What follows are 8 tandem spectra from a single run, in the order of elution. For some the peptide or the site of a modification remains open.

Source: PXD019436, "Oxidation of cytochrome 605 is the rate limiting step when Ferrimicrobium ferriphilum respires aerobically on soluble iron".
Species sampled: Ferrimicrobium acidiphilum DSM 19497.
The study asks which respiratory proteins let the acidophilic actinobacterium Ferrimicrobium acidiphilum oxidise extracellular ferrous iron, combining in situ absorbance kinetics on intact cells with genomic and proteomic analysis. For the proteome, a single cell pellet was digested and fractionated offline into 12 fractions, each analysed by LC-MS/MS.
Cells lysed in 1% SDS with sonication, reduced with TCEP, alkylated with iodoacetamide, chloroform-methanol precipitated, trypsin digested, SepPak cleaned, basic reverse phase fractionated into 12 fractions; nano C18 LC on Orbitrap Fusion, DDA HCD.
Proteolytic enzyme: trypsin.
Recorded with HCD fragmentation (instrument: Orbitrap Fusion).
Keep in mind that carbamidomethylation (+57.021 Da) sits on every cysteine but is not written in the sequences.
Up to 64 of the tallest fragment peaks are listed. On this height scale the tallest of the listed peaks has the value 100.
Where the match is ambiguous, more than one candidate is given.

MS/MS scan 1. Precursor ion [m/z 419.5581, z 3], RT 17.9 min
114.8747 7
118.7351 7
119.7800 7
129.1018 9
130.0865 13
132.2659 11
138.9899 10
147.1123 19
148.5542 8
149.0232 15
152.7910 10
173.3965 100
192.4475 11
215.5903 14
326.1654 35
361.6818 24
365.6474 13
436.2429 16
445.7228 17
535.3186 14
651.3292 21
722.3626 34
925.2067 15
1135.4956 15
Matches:
- HRIEDAVSTTK: probable, 90%
Modified residues: none | Share of listed intensity explained: 45%
Peak labels: 129.10 (y1-H2O); 130.09 (y1-NH3); 147.11 (y1); 326.17 (b5++); 361.68 (b6++); 436.24 (y4); 445.72 (b8-H2O++); 535.32 (y5); 651.33 (b5); 722.36 (b6)

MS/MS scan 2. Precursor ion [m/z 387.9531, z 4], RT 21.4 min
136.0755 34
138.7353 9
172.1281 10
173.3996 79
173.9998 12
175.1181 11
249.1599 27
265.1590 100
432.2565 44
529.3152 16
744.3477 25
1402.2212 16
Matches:
- YIEELKEDPKER: probable, 90%
Modified residues: none | Share of listed intensity explained: 61%
Peak labels: 136.08 (imm(Y)); 175.12 (y1); 249.16 (a2); 265.16 (y4++); 432.26 (y3); 529.32 (y4)

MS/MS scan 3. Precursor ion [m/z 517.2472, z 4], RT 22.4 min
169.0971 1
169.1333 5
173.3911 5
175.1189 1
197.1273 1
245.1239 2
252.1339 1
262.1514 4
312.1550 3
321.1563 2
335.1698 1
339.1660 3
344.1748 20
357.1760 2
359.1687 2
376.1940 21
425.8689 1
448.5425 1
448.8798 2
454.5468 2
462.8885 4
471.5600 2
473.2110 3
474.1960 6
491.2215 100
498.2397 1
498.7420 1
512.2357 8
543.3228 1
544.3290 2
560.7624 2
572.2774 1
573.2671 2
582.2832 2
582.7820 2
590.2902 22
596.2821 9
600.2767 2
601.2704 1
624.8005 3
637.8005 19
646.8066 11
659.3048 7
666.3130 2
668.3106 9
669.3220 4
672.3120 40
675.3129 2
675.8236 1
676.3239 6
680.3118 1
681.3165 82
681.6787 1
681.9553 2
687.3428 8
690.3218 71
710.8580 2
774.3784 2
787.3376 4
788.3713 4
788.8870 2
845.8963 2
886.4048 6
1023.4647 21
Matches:
- WREEGEVHPATSPVDNSR: secure, 99%
Modified residues: none | Share of listed intensity explained: 78%
Peak labels: 169.10 (internal PA); 169.13 (internal PV-CO); 175.12 (y1); 197.13 (internal PV); 245.12 (y2-NH3); 262.15 (y2); 312.16 (internal PVD); 335.17 (y6-H2O++); 344.17 (y6++); 357.18 (internal PATS); 359.17 (y3-NH3); 376.19 (y3); 473.21 (y4-H2O); 474.20 (y4-NH3); 491.22 (y4); 512.24 (b8++); 560.76 (b9++); 572.28 (y5-H2O); 573.27 (y5-NH3); 590.29 (y5); 596.28 (b10++); 601.27 (b4); 637.80 (b11-H2O++); 646.81 (b11++); 681.32 (b12-H2O++); 687.34 (y6); 690.32 (b12++); 774.38 (y7); 787.34 (b6); 845.90 (b15++); 886.40 (b7); 1023.46 (b8)

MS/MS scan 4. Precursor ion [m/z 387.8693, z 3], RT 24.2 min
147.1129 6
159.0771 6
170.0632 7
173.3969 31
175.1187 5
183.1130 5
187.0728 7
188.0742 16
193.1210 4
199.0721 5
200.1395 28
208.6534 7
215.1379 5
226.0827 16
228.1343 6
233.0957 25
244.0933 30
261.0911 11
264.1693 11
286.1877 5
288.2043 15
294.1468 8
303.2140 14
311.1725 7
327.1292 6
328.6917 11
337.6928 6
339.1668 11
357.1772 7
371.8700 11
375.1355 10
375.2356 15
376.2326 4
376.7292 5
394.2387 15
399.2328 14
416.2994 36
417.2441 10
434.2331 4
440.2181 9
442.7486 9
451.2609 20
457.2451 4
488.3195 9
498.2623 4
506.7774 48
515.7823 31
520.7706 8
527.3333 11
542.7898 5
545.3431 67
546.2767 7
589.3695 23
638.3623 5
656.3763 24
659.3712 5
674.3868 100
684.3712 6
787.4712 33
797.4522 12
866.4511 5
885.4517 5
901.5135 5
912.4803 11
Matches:
- MENLEELRK: secure, 99%
Modified residues: none | Share of listed intensity explained: 66%
Peak labels: 147.11 (y1); 200.14 (y3-NH3++); 208.65 (y3++); 226.08 (internal EN-H2O); 228.13 (internal NL); 233.10 (a2); 244.09 (internal EN); 261.09 (b2); 264.17 (y4-H2O++); 286.19 (y2-NH3); 303.21 (y2); 328.69 (y5-H2O++); 337.69 (y5++); 339.17 (internal ENL-H2O); 357.18 (internal ENL); 375.14 (b3); 394.24 (y6++); 416.30 (y3); 442.75 (y7-NH3++); 451.26 (y7++); 506.78 (y8-H2O++); 515.78 (y8++); 527.33 (y4-H2O); 545.34 (y4); 656.38 (y5-H2O); 674.39 (y5); 787.47 (y6); 901.51 (y7)

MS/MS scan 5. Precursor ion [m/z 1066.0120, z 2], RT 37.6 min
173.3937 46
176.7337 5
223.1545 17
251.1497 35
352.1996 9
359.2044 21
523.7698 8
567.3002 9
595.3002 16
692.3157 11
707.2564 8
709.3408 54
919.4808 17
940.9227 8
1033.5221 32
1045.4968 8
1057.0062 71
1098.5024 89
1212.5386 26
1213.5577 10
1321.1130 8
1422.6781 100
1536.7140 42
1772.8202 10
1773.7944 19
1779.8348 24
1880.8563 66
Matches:
- HLTGWNPLNPYANYMPSR: probable, 90%
Modified residues: none | Share of listed intensity explained: 85%
Peak labels: 223.15 (a2); 251.15 (b2); 352.20 (b3); 359.20 (y3); 567.30 (a5); 595.30 (b5); 692.32 (b6-NH3); 709.34 (b6); 919.48 (b8); 940.92 (y16++); 1033.52 (b9); 1057.01 (precursor-H2O++); 1098.50 (y9); 1212.54 (y10); 1422.68 (y12); 1536.71 (y13); 1772.82 (b15); 1779.83 (y15); 1880.86 (y16)

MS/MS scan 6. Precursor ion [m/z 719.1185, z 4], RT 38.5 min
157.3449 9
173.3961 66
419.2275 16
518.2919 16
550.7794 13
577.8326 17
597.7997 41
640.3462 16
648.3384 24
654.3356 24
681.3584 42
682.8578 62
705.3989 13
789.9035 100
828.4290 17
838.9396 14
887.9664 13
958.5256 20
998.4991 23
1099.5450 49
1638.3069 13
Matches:
- VTHTLHVDSFGLGVDPVTGM(+15.99)LYVTNGK: probable, 90%
Modified residues: oxidation on M20 | Share of listed intensity explained: 68%
Peak labels: 419.23 (y4); 518.29 (y5); 597.80 (b11++); 648.34 (y12++); 654.34 (b12++); 681.36 (y6); 682.86 (b13++); 789.90 (b15++); 887.97 (b17++); 998.50 (y9); 1099.55 (y10)

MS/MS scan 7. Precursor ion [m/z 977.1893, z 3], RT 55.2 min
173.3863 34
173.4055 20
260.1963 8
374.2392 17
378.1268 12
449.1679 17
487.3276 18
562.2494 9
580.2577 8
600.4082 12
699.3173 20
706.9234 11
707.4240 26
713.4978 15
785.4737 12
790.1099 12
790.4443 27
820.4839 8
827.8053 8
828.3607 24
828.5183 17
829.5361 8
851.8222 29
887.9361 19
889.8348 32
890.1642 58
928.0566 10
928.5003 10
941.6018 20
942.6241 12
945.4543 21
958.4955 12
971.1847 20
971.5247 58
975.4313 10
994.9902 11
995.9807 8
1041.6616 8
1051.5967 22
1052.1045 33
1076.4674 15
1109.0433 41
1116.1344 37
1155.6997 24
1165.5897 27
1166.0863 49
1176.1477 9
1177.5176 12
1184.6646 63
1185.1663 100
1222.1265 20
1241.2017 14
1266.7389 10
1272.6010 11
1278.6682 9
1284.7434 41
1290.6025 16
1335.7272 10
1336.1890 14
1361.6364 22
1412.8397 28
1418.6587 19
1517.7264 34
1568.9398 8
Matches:
- FDDALHEFTTIAGVKEDVIDIILNLK: secure, 99%
Modified residues: none | Share of listed intensity explained: 74%
Peak labels: 260.20 (y2); 374.24 (y3); 378.13 (b3); 449.17 (b4); 487.33 (y4); 562.25 (b5); 580.26 (b10-H2O++); 600.41 (y5); 699.32 (b6); 706.92 (y12++); 713.50 (y6); 820.48 (y15++); 828.36 (b7); 828.52 (y7); 887.94 (b16++); 941.60 (y8); 945.45 (b17++); 971.18 (precursor-H2O+++); 971.52 (precursor-NH3+++); 975.43 (b8); 994.99 (b18++); 1051.60 (y19++); 1052.10 (y19++ M+1); 1076.47 (b9); 1109.04 (b20++); 1116.13 (y20++); 1155.70 (y10); 1165.59 (b21++); 1166.09 (b21++ M+1); 1176.15 (y21-NH3++); 1177.52 (b10); 1184.66 (y21++); 1185.17 (y21++ M+1); 1222.13 (b22++); 1241.20 (y22++); 1266.74 (y11-H2O); 1272.60 (b11-H2O); 1278.67 (b23++); 1284.74 (y11); 1290.60 (b11); 1361.64 (b12); 1412.84 (y12); 1418.66 (b13); 1517.73 (b14); 1568.94 (y14)

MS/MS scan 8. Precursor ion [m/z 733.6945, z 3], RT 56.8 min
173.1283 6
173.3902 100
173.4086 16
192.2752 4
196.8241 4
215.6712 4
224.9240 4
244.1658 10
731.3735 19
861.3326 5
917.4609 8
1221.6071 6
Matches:
- SIEDLFEFGLMSVGAFPDPK: uncertain, 60%
Peak labels: 173.13 (a2); 244.17 (y2); 731.37 (y7); 917.46 (y9)